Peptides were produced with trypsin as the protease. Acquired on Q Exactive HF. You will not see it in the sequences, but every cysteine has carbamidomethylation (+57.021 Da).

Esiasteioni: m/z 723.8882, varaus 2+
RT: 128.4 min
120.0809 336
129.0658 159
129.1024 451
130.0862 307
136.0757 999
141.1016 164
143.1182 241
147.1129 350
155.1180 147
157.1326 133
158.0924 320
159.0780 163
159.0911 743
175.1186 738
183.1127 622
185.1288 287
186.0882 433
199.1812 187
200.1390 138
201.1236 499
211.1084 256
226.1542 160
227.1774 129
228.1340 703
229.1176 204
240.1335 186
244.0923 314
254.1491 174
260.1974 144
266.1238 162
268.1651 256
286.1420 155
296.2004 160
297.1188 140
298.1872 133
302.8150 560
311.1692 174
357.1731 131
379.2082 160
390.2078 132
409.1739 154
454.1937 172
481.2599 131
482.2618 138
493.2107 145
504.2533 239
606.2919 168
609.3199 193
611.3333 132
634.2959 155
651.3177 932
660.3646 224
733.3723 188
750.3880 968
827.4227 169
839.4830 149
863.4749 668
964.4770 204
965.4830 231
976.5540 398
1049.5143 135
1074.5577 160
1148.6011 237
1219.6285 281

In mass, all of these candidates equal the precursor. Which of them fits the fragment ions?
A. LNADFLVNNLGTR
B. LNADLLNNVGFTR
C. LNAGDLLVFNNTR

C, i.e. LNAGDLLVFNNTR. b and y ions matched to peaks: 4 for A, 4 for B and 10 for C.

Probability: 99%
Fragment assignments: 120.08 = immonium F, 158.09 = y_1-NH3, 175.12 = y_1, 200.14 = a_2, 211.11 = b_2-NH3, 228.13 = b_2, 244.09 = internal AGD, 357.17 = internal AGDL, 390.21 = y_3, 454.19 = b_5-NH3, 504.25 = y_4, 634.30 = y_5-NH3, 651.32 = y_5, 750.39 = y_6, 863.47 = y_7, 976.55 = y_8, 1074.56 = y_9-NH3, 1148.60 = y_10, 1219.63 = y_11